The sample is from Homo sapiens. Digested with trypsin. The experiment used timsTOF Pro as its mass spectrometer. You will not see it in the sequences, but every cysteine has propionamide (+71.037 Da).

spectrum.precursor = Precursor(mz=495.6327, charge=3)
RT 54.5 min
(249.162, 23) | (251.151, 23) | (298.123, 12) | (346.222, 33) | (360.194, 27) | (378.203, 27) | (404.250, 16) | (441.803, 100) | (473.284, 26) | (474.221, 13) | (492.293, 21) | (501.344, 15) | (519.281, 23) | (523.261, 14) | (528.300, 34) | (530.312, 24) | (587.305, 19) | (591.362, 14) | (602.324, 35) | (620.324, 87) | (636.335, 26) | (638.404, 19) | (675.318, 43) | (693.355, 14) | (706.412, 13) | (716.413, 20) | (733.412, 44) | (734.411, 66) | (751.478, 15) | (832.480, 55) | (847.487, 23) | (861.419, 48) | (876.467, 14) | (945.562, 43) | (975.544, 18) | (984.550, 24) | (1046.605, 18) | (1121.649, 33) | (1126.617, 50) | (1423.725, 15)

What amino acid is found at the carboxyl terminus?
Lysine (K)

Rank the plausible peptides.
HLLPCVIHAAVLK [99%]

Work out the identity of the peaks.
b(2) 251.151, b(3)-H2O 346.222, y(5) 501.344, b(9)-H2O^2 519.281, b(9)^2 528.300, y(6) 638.404, a(6) 706.412, b(6) 734.411, y(7) 751.478, b(7) 847.487, b(8) 984.550, y(10) 1121.649, b(10) 1126.617

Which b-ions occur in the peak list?
b2, b6, b7, b8, b9 and b10.